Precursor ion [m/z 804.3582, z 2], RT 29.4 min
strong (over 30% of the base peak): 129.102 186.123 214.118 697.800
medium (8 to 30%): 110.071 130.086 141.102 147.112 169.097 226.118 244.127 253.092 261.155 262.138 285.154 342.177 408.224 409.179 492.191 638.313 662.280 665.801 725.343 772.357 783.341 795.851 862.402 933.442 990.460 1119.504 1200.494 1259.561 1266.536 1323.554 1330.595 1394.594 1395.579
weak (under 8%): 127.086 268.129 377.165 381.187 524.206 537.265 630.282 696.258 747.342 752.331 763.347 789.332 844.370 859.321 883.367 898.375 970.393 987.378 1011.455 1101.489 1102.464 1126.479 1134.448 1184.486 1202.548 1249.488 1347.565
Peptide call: NVAGM(+15.99)EGAHSTEFNK
Certainty: firm, 99%
Other candidates: -
PTMs: oxidation on M5
Calculated monoisotopic mass: 1606.7046 Da
Share of listed intensity explained: 78%
Cleavages seen: 14 of 14
Species: Vibrio cholerae
Fragment annotation: 110.07 Imm-H | 129.10 y1-18 | 130.09 y1-17 | 147.11 y1 | 186.12 a2 | 214.12 b2 | 244.13 y2-17 | 261.16 y2 | 268.13 b3-17 | 285.15 b3 | 342.18 b4 | 408.22 y3 | 537.27 y4 | 630.28 y12-64^2+ | 638.31 y5 | 662.28 y12^2+ | 665.80 y13-64^2+ | 697.80 y13^2+ | 725.34 y6 | 747.34 y14^2+ | 772.36 precursor-64^2+ | 795.85 precursor-17^2+ | 862.40 y7 | 883.37 b9 | 933.44 y8 | 970.39 b10 | 990.46 y9 | 1101.49 y10-18 | 1102.46 y10-17 | 1119.50 y10 | 1200.49 b12 | 1259.56 y12-64 | 1266.54 y11 | 1323.55 y12 | 1330.60 y13-64 | 1347.57 b13 | 1394.59 y13

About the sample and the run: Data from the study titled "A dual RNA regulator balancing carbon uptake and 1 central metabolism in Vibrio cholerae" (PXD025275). The material is from Vibrio cholerae O1 biovar El Tor str. N16961. Experimental condition: material: cell lysate immunoprecipitate; genotype: wild type with SPA-tagged vcdP over-expression plasmid; treatment: anti-FLAG pull-down; medium: LB; time: mid-log phase. Digestion was done with trypsin. The fragmentation method was HCD, and the measurements were made on Q Exactive Plus.